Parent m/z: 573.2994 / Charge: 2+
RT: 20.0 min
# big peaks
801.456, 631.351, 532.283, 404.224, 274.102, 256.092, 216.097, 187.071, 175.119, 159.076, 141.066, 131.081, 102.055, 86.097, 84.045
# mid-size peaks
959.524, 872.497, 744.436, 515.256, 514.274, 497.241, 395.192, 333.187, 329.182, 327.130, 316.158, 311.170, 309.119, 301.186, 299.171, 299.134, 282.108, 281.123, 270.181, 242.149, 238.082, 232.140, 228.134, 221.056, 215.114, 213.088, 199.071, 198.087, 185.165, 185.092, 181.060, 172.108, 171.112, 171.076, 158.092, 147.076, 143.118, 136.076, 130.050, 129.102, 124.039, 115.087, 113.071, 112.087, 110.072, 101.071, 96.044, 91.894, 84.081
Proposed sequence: GESAGLVQATGR
Est. probability: 0.99
Molecular formula: C46H80N16O18
Mass error: +0.5 ppm
Share of listed intensity explained: 76%
Protein: Inter-alpha-trypsin inhibitor heavy chain H4 (ITIH4, A0A6I9HV89)
Position in protein: 113-124
Organism: Vicugna pacos
Precursor neutral mass: 1144.584 Da
Stretches of unproven order: G1-E2
Fragment matches:
ion	m/z
a2	159.076
b2	187.071
y6	631.351
y8	801.456
b3-H2O	256.092
y5	532.283
L/I immonium	86.097
internal-SAG	216.097
y4	404.224
y1	175.119
E immonium	102.055
E-H2O immonium	84.045
b3	274.102
y3	333.187
y7	744.436
y10	959.524
internal-VQ	228.134
y9	872.497
y1-NH3	158.092
y2	232.140
internal-GL-CO	143.118
internal-SAGL	329.182
b4-H2O	327.130
y2-NH3	215.114
internal-SAG-H2O	198.087
internal-GL	171.112
y3-NH3	316.158
y5-H2O	514.274
internal-AGL	242.149
Q immonium	101.071
R-NH3 immonium	112.087
internal-VQA	299.171
internal-GLV	270.181

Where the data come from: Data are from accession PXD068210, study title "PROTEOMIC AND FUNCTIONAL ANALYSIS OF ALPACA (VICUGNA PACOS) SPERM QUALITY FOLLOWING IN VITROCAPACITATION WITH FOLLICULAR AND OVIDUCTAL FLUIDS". The sample is from Vicugna pacos. The sample: material: follicular fluid; time: preovulatory (7-9 mm follicles). Enzyme: trypsin. Instrument: Q Exactive; fragmentation: HCD.